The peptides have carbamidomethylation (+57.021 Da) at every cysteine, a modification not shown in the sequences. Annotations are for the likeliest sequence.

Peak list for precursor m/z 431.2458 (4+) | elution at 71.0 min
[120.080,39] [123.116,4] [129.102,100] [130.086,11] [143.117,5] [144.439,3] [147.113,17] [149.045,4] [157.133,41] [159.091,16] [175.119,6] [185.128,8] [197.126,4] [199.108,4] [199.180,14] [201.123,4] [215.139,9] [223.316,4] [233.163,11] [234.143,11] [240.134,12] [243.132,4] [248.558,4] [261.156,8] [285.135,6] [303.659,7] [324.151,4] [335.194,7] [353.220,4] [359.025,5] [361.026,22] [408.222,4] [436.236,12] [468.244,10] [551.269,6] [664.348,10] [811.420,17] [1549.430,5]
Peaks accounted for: 129.102 -> y1-H2O; 157.133 -> a2; 120.080 -> imm(F); 811.420 -> y7; 147.113 -> y1; 436.236 -> y4; 130.086 -> y1-NH3; 234.143 -> y2; 664.348 -> y6; 185.128 -> b2; 335.194 -> y3; 551.269 -> y5
Top candidate: ALEKIDLKFIDTTSK (near certain)
PTMs: none | Elemental formula: C78H132N18O25 | Calculated monoisotopic mass: 1720.9611 Da | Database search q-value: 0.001 | Protein: Large ribosomal subunit protein uL3 (RPL3, P39023) | Location: 359-373 | Precursor neutral mass: 1720.954 Da | Order taken from the database: A1-L2, E3-K8

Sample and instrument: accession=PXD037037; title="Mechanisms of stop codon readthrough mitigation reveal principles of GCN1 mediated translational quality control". The study covers Caenorhabditis elegans and Homo sapiens. Enzyme used for proteolysis: trypsin. These are HCD spectra acquired on Q Exactive HF.